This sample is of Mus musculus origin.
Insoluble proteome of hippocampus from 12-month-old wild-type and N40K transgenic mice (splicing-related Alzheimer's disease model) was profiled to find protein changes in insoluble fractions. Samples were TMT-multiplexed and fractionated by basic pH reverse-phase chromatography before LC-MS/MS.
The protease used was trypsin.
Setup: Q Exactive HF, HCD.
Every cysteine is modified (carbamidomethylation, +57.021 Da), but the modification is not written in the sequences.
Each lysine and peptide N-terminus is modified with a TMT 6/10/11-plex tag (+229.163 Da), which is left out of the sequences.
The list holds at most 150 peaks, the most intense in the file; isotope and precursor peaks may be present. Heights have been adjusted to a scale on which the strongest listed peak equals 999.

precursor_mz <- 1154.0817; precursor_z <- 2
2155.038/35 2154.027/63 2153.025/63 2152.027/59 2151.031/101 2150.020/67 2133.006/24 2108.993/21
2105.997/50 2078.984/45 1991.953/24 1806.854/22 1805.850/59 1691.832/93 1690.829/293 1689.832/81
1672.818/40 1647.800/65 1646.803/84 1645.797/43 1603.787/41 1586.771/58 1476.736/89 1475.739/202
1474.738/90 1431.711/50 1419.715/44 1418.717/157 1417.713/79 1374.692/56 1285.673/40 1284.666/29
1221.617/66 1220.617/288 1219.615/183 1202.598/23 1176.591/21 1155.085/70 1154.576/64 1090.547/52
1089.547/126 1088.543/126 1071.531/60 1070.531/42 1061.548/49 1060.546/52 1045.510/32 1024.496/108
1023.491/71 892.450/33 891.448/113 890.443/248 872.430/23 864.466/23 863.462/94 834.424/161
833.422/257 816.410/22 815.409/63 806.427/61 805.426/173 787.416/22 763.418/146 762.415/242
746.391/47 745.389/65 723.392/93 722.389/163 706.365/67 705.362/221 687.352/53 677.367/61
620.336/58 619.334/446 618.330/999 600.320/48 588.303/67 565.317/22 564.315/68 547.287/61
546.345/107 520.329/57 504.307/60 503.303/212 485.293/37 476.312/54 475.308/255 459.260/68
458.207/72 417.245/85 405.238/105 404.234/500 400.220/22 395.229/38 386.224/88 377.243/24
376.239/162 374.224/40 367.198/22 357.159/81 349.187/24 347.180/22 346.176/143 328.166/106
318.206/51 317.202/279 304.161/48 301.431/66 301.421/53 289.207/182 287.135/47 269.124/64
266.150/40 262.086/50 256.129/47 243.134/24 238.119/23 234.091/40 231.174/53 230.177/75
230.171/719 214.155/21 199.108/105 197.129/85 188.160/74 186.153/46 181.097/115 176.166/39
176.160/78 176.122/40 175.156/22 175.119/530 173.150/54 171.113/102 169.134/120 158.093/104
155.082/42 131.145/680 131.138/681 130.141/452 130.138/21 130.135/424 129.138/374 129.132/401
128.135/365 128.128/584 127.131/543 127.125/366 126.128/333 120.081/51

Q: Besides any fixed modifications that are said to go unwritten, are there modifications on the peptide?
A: Nope.

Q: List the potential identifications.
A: SSVDSQGPTPVCTPTFLER
P(correct): 99%

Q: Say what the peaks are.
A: 120.081 [imm F], 126.128 [tag reporter], 127.125 [tag reporter], 127.131 [tag reporter], 128.128 [tag reporter], 128.135 [tag reporter], 129.132 [tag reporter], 129.138 [tag reporter], 130.135 [tag reporter], 130.138 [tag reporter], 130.141 [tag reporter], 131.138 [tag reporter], 131.145 [tag reporter], 155.082 [int GP], 158.093 [y1-NH3], 169.134 [int PV-CO], 171.113 [int PT-CO], 175.119 [y1], 176.122 [y1 M+1], 181.097 [int PT-H2O], 197.129 [int PV], 199.108 [int PT], 230.171 [whole tag], 231.174 [whole tag M+1], 234.091 [int CT-CO], 238.119 [int GPT-H2O], 243.134 [int LE], 256.129 [int GPT], 262.086 [int CT], 287.135 [y2-NH3], 289.207 [a1], 304.161 [y2], 317.202 [b1], 318.206 [b1 M+1], 328.166 [int PTF-H2O], 346.176 [int PTF], 347.180 [int PTF M+1], 357.159 [int PVC], 376.239 [a2], 377.243 [a2 M+1], 386.224 [b2-H2O], 395.229 [int PTPV], 400.220 [y3-NH3], 404.234 [b2], 405.238 [b2 M+1], 417.245 [y3], 458.207 [int TPVC], 459.260 [int PTFL], 475.308 [a3], 476.312 [a3 M+1], 485.293 [b3-H2O], 503.303 [b3], 504.307 [b3 M+1], 547.287 [y4-NH3], 564.315 [y4], 565.317 [y4 M+1], 588.303 [int PTFLE], 600.320 [b4-H2O], 618.330 [b4], 619.334 [b4 M+1], 620.336 [b4 M+2], 677.367 [a5], 687.352 [b5-H2O], 705.362 [b5], 706.365 [b5 M+1], 745.389 [y6-NH3], 746.391 [y6-NH3 M+1], 762.415 [y6], 763.418 [y6 M+1], 805.426 [a6], 806.427 [a6 M+1], 815.409 [b6-H2O], 816.410 [b6-H2O M+1], 833.422 [b6], 834.424 [b6 M+1], 863.462 [y7], 864.466 [y7 M+1], 872.430 [b7-H2O], 890.443 [b7], 891.448 [b7 M+1], 892.450 [b7 M+2], 1023.491 [y8], 1060.546 [a9], 1061.548 [a9 M+1], 1070.531 [b9-H2O], 1088.543 [b9], 1089.547 [b9 M+1], 1090.547 [b9 M+2], 1202.598 [y10-NH3], 1219.615 [y10], 1284.666 [b11], 1285.673 [b11 M+1], 1417.713 [y12], 1474.738 [y13], 1689.832 [y15]